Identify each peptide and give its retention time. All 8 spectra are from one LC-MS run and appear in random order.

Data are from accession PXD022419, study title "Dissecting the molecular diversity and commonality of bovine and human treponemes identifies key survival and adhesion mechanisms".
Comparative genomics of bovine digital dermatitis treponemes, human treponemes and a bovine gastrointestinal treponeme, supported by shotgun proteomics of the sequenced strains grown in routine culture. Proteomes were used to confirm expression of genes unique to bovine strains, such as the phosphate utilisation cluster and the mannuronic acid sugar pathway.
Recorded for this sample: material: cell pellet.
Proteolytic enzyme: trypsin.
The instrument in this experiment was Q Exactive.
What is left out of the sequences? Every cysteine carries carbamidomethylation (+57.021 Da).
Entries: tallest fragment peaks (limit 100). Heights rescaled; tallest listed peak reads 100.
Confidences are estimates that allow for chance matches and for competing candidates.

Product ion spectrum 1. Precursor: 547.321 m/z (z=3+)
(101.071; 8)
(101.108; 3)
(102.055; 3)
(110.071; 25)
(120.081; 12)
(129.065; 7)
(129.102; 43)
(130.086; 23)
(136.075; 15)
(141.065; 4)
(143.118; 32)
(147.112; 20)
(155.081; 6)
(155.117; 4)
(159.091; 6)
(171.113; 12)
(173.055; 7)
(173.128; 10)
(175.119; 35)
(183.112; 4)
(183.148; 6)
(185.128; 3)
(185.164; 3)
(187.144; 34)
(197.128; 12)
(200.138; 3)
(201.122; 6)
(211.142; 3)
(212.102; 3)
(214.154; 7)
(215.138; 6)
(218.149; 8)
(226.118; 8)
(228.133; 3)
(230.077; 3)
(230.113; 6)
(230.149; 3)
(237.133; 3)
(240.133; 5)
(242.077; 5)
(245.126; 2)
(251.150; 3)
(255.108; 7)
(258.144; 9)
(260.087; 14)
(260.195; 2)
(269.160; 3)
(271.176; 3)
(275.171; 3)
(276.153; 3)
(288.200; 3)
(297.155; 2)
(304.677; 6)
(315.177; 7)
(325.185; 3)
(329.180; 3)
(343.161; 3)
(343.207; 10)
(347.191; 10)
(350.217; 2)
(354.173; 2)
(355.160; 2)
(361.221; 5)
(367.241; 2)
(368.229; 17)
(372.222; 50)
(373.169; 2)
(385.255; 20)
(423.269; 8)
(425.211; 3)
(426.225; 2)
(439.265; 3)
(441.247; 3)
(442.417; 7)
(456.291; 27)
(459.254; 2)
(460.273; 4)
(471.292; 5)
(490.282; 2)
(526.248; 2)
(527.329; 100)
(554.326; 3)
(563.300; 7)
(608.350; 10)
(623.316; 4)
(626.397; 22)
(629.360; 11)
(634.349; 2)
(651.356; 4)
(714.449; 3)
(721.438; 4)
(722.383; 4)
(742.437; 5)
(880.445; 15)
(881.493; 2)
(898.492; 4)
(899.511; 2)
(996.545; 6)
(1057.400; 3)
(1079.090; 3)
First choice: KTQTIGIGGGTVAAPLR
Posterior probability: 99%
Peaks accounted for: 101.071 is imm(Q), 101.108 is a1, 175.119 is y1, 228.133 is internal-GIG, 230.149 is b2, 240.133 is internal-AAP, 258.144 is internal-GTV, 271.176 is y2-NH3, 288.200 is y2, 329.180 is internal-GTVA, 367.241 is y3-H2O, 368.229 is y3-NH3, 385.255 is y3, 439.265 is y4-NH3, 441.247 is b4-H2O, 456.291 is y4, 459.254 is b4, 527.329 is y5, 554.326 is b5-H2O, 626.397 is y6, 629.360 is b6, 714.449 is a7, 742.437 is b7, 996.545 is b11-H2O
Likely interfering peptide: DGSLLHVPGAK, charge 2, m/z 547.30; its peaks: 147.112 is y1, 173.055 is b2, 218.149 is y2, 260.087 is b3, 275.171 is y3, 372.222 is y4, 373.169 is b4, 471.292 is y5, 608.350 is y6, 623.316 is b6, 721.438 is y7, 722.383 is b7
RT: 43.0 min

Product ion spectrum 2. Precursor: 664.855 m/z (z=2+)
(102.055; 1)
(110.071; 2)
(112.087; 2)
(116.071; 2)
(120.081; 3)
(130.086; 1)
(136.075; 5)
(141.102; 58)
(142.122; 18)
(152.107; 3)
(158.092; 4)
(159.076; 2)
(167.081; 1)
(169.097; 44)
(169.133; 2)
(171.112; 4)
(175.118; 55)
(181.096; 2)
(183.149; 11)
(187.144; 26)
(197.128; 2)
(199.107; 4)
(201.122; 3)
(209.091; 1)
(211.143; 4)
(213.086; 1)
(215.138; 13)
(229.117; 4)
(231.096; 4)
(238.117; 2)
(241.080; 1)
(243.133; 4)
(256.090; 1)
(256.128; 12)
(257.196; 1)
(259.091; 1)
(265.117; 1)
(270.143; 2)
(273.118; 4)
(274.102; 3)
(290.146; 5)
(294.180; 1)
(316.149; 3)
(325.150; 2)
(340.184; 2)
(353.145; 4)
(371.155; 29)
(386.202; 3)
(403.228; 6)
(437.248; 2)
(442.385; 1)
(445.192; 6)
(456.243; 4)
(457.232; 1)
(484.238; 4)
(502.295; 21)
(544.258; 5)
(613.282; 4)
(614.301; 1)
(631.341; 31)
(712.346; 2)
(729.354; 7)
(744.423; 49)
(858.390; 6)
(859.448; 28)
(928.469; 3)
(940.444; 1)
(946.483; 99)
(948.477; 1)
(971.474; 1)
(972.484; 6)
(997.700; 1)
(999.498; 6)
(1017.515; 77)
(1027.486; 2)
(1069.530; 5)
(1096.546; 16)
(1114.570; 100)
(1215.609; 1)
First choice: ITPASDIEVIDR
Posterior probability: 99%
Peaks accounted for: 102.055 is imm(E), 112.087 is imm(R-NH3), 141.102 is internal-PA-CO, 158.092 is y1-NH3, 159.076 is internal-AS, 169.097 is internal-PA, 171.112 is internal-TP-CO, 175.118 is y1, 181.096 is internal-TP-H2O, 187.144 is a2, 197.128 is b2-H2O, 199.107 is internal-TP, 201.122 is internal-DI-CO, 215.138 is b2, 229.117 is internal-DI, 238.117 is internal-PAS-H2O, 243.133 is internal-IE, 256.090 is internal-ASD-H2O, 256.128 is internal-PAS, 270.143 is internal-TPA, 273.118 is y2-NH3, 274.102 is internal-ASD, 290.146 is y2, 294.180 is b3-H2O, 316.149 is internal-SDI, 371.155 is internal-PASD, 386.202 is y3-NH3, 403.228 is y3, 445.192 is internal-SDIE, 484.238 is internal-PASDI, 502.295 is y4, 613.282 is internal-PASDIE, 631.341 is y5, 744.423 is y6, 859.448 is y7, 928.469 is y8-H2O, 946.483 is y8, 999.498 is y9-H2O, 1017.515 is y9, 1114.570 is y10, 1215.609 is y11
Likely interfering peptide: EEPLEYEYVR, charge 2, m/z 663.81; its peaks: 259.091 is b2, 437.248 is y3, 729.354 is y5, 858.390 is y6, 971.474 is y7
RT: 49.0 min

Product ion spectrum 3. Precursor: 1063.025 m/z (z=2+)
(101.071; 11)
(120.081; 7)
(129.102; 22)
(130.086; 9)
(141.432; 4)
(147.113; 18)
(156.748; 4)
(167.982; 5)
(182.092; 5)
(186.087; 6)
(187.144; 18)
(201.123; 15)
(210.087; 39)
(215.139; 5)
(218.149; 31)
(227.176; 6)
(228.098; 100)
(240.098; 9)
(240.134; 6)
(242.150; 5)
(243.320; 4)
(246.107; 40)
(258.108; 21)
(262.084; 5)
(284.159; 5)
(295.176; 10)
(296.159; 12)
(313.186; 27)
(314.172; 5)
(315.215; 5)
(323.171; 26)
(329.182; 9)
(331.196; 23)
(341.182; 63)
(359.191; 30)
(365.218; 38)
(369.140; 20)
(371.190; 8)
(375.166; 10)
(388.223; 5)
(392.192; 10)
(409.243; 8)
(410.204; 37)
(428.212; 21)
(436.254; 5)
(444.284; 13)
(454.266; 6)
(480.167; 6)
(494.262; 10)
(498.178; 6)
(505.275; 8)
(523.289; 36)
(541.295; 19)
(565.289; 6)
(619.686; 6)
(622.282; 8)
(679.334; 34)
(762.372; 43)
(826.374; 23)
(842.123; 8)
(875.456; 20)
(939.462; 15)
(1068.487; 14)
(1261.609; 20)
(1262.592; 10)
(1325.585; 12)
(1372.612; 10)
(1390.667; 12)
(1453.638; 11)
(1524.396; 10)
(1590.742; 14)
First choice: GSTILSLQEQEIM(+15.99)NAEFAK
Posterior probability: 99%
Peaks accounted for: 101.071 is imm(Q), 120.081 is imm(F), 129.102 is y1-H2O, 130.086 is y1-NH3, 147.113 is y1, 186.087 is internal-NA, 187.144 is internal-TI-CO, 201.123 is y2-NH3, 215.139 is internal-TI, 218.149 is y2, 227.176 is internal-IL, 228.098 is b3-H2O, 240.098 is internal-QE-H2O, 242.150 is internal-LQ, 246.107 is b3, 258.108 is internal-QE, 262.084 is internal-M(+15.99)N, 329.182 is internal-SLQ, 331.196 is a4, 341.182 is b4-H2O, 359.191 is b4, 365.218 is y3, 371.190 is internal-LQE, 375.166 is internal-IM(+15.99)N, 454.266 is b5-H2O, 494.262 is y4, 541.295 is b6-H2O, 565.289 is y5, 679.334 is y6, 762.372 is y7-CH4SO, 826.374 is y7, 875.456 is y8-CH4SO, 939.462 is y8, 1068.487 is y9, 1325.585 is y11, 1453.638 is y12
RT: 62.8 min

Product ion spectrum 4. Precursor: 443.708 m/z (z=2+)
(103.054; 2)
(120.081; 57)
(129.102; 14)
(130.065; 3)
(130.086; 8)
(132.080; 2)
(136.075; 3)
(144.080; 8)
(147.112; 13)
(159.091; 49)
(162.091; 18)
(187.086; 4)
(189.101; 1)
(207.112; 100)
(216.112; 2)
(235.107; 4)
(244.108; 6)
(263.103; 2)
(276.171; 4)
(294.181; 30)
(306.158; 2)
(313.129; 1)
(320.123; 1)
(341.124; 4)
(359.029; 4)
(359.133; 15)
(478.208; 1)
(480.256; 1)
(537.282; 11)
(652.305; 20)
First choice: SFDGWFK
Posterior probability: 99%
Peaks accounted for: 120.081 is imm(F), 129.102 is y1-H2O, 130.086 is y1-NH3, 147.112 is y1, 159.091 is imm(W), 207.112 is a2, 216.112 is internal-GW-CO, 235.107 is b2, 244.108 is internal-GW, 263.103 is internal-FD, 276.171 is y2-H2O, 294.181 is y2, 320.123 is internal-FDG, 359.133 is internal-DGW, 480.256 is y3, 537.282 is y4, 652.305 is y5
RT: 59.1 min

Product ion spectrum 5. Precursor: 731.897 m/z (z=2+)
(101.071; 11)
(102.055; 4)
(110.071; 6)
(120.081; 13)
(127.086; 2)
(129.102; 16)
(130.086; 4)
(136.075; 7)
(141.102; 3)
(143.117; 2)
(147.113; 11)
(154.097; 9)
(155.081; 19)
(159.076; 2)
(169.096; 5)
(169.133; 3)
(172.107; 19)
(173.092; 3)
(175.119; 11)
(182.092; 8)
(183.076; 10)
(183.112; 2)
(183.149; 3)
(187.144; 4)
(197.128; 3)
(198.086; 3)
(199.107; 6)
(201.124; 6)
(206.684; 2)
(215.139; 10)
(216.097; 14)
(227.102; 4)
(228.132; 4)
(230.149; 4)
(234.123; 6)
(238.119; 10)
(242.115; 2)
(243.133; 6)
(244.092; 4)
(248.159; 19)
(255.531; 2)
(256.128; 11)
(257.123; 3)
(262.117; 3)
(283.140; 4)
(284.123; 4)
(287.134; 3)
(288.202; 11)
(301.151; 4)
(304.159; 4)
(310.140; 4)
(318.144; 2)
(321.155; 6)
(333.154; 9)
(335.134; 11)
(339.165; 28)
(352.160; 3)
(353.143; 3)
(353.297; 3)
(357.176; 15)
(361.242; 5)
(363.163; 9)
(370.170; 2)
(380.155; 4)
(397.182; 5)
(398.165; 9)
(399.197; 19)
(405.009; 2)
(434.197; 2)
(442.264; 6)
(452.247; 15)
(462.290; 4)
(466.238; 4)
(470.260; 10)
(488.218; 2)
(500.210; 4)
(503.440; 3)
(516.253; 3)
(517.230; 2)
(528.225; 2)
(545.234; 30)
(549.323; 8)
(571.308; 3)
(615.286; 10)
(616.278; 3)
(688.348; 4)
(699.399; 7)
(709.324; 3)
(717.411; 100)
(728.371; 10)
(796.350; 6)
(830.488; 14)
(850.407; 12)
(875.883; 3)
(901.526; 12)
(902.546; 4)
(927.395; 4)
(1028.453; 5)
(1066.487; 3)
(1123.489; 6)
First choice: QATNFAIPASTITK
Posterior probability: 99%
Peaks accounted for: 101.071 is a1, 120.081 is imm(F), 129.102 is y1-H2O, 130.086 is y1-NH3, 141.102 is internal-PA-CO, 147.113 is y1, 155.081 is internal-AT-H2O, 159.076 is internal-AS, 169.096 is internal-PA, 172.107 is a2, 173.092 is internal-AT, 182.092 is b2-H2O, 183.076 is b2-NH3, 187.144 is internal-TI-CO, 197.128 is internal-TI-H2O, 198.086 is internal-TN-H2O, 215.139 is internal-TI, 216.097 is internal-TN, 230.149 is y2-H2O, 234.123 is internal-NF-CO, 238.119 is internal-PAS-H2O, 248.159 is y2, 256.128 is internal-PAS, 262.117 is internal-NF, 283.140 is b3-H2O, 284.123 is b3-NH3, 287.134 is internal-ATN, 301.151 is b3, 333.154 is internal-NFA, 357.176 is internal-PAST, 361.242 is y3, 363.163 is internal-TNF, 397.182 is b4-H2O, 398.165 is b4-NH3, 442.264 is y9-H2O^2, 462.290 is y4, 470.260 is internal-PASTI, 545.234 is b5-NH3, 549.323 is y5, 571.308 is internal-PASTIT, 615.286 is b6-H2O, 616.278 is b6-NH3, 699.399 is y7-H2O, 717.411 is y7, 728.371 is b7-H2O, 830.488 is y8, 901.526 is y9
RT: 50.3 min

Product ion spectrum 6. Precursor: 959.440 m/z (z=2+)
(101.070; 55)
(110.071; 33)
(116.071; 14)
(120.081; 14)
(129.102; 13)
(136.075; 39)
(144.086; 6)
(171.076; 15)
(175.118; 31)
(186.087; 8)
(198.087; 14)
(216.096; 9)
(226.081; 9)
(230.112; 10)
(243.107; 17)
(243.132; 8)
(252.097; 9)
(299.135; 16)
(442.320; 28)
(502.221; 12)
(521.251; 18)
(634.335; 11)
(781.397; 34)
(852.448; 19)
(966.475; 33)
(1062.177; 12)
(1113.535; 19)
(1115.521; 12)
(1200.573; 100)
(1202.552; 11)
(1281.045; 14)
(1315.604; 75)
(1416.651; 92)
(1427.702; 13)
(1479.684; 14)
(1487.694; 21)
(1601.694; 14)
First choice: STQNATDSFNAFLNTMR
Posterior probability: 99%
Peaks accounted for: 101.070 is imm(Q), 120.081 is imm(F), 171.076 is b2-H2O, 175.118 is y1, 186.087 is internal-NA, 198.087 is internal-NT-H2O, 216.096 is internal-NT, 230.112 is internal-TQ, 243.107 is internal-QN, 299.135 is b3-H2O, 502.221 is b5, 521.251 is y4, 634.335 is y5, 781.397 is y6, 852.448 is y7, 966.475 is y8, 1113.535 is y9, 1200.573 is y10, 1315.604 is y11, 1416.651 is y12, 1487.694 is y13
RT: 68.9 min

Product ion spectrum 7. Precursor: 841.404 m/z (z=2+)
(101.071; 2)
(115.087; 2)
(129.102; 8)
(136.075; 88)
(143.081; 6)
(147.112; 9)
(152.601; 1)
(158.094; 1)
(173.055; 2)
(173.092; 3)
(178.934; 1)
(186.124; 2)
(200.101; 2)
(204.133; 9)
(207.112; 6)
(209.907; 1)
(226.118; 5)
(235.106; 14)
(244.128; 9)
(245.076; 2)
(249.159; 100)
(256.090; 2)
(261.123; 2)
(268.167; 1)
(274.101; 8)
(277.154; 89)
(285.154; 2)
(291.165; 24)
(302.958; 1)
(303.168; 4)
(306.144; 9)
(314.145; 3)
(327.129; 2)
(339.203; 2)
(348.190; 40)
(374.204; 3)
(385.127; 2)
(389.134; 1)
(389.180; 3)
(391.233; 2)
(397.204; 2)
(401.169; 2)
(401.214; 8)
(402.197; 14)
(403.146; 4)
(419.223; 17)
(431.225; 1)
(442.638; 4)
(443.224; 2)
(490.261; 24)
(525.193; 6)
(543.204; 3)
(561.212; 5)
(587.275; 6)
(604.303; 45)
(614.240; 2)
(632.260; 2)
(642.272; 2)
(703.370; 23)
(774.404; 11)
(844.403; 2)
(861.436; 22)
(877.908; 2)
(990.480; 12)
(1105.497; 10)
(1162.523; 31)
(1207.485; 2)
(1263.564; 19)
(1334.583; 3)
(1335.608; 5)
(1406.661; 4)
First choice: LYAATGDESAVNAQSGK
Posterior probability: 99%
Peaks accounted for: 101.071 is imm(Q), 115.087 is internal-AA-CO, 129.102 is y1-H2O, 136.075 is imm(Y), 143.081 is internal-AA, 147.112 is y1, 173.055 is internal-GD, 173.092 is internal-AT, 186.124 is y2-H2O, 200.101 is internal-AQ, 204.133 is y2, 207.112 is internal-YA-CO, 226.118 is internal-AAT-H2O, 235.106 is internal-YA, 244.128 is internal-AAT, 245.076 is internal-DE, 249.159 is a2, 256.090 is internal-TGD-H2O, 274.101 is internal-TGD, 277.154 is b2, 285.154 is internal-AVN, 291.165 is y3, 306.144 is internal-YAA, 314.145 is internal-NAQ, 348.190 is b3, 391.233 is a4, 401.214 is b4-H2O, 402.197 is y4-NH3, 403.146 is internal-TGDE, 419.223 is b4, 431.225 is y9^2, 490.261 is y5, 587.275 is y6-NH3, 604.303 is y6, 703.370 is y7, 774.404 is y8, 844.403 is y9-NH3, 861.436 is y9, 990.480 is y10, 1105.497 is y11, 1162.523 is y12, 1263.564 is b13
RT: 34.3 min

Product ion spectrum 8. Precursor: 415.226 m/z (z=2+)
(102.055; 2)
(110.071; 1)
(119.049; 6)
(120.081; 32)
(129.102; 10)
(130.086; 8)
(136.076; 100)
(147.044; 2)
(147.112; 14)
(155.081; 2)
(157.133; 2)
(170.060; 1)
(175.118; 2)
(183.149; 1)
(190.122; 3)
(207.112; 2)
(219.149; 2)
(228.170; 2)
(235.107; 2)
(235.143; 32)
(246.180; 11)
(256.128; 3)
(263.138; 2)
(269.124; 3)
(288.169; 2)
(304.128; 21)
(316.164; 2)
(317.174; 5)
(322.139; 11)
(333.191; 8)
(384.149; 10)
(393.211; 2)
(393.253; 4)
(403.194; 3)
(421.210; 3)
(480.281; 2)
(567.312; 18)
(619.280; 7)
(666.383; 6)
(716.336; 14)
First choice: YVSSFVK
Posterior probability: 99%
Peaks accounted for: 120.081 is imm(F), 129.102 is y1-H2O, 130.086 is y1-NH3, 136.076 is imm(Y), 147.112 is y1, 207.112 is internal-SF-CO, 228.170 is y2-H2O, 235.107 is internal-SF, 235.143 is a2, 246.180 is y2, 263.138 is b2, 304.128 is internal-SSF-H2O, 322.139 is internal-SSF, 421.210 is internal-VSSF, 480.281 is y4, 567.312 is y5, 666.383 is y6
RT: 35.6 min